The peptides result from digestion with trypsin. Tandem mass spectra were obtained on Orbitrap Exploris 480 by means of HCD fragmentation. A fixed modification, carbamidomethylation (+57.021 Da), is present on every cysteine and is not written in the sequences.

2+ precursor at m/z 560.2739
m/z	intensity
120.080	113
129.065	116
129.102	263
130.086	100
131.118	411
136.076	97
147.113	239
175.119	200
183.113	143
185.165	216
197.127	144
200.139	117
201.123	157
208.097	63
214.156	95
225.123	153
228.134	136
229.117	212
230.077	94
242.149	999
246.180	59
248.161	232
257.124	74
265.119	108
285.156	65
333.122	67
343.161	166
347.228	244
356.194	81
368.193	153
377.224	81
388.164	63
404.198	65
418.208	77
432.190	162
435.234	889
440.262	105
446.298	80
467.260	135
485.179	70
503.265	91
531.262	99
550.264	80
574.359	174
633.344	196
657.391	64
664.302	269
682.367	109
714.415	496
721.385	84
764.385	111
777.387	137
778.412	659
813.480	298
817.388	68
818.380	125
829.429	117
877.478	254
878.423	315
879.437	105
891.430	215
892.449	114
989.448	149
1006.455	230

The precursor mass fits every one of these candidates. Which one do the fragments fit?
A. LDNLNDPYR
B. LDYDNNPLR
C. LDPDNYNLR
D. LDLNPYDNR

A, namely LDNLNDPYR.

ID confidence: 99%
Peak labels:
mz,ion
175.119,y1
435.234,y3
550.264,y4
664.302,y5
777.387,y6
891.430,y7
1006.455,y8
229.117,b2
343.161,b3
418.208,y3-NH3
201.123,a2
136.076,imm Y
Looks chimeric with: GAIVGM(ox)GAVVTK [z=2] - b2 129.065, y1 147.113, b3 242.149, y2 248.161, y3 347.228, y4 446.298, y6 574.359, y7 721.385, y8 778.412, y9 877.478